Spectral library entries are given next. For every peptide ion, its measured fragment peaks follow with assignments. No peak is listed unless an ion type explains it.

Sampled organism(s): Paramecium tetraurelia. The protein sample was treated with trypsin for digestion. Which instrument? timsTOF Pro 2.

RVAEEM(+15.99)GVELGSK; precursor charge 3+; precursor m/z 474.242
102.055 ... 11 "E immonium"
129.102 ... 63 "y1-H2O"
277.084 ... 15 "int. EM(+15.99)"
286.139 ... 13 "int. GVE"
291.165 ... 28 "y3"
327.214 ... 16 "b3"
404.249 ... 22 "y4"
456.255 ... 64 "b4"
515.282 ... 32 "y5-H2O"
533.290 ... 82 "y5"
585.299 ... 100 "b5"
689.382 ... 88 "y7"
Certainty: confident, 99%

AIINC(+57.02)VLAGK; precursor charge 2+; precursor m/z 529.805
84.081 ... 9 "K-NH3 immonium"
86.097 ... 100 "L/I immonium"
129.102 ... 9 "y1-H2O"
130.087 ... 2 "y1-NH3"
147.113 ... 5 "y1"
157.133 ... 65 "a2"
185.128 ... 30 "b2"
199.180 ... 4 "int. II-CO"
204.134 ... 9 "y2"
227.176 ... 3 "int. II"
228.134 ... 5 "int. IN"
275.083 ... 2 "int. NC(+57.02)"
275.172 ... 14 "y3"
374.151 ... 3 "int. NC(+57.02)V"
388.256 ... 15 "y4"
487.235 ... 7 "int. INC(+57.02)V"
487.325 ... 3 "y5"
647.349 ... 7 "y6"
761.396 ... 44 "y7"
874.480 ... 39 "y8"
Certainty: confident, 99%

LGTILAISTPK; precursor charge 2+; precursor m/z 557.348
86.097 ... 100 "L/I immonium"
129.102 ... 22 "y1-H2O"
130.086 ... 5 "y1-NH3"
143.117 ... 7 "a2"
147.112 ... 21 "y1"
171.112 ... 19 "b2"
226.155 ... 6 "y2-H2O"
244.164 ... 30 "y2"
254.149 ... 11 "b3-H2O"
272.160 ... 12 "b3"
367.231 ... 9 "b4-H2O"
616.364 ... 39 "y6"
729.445 ... 42 "y7"
Certainty: confident, 99%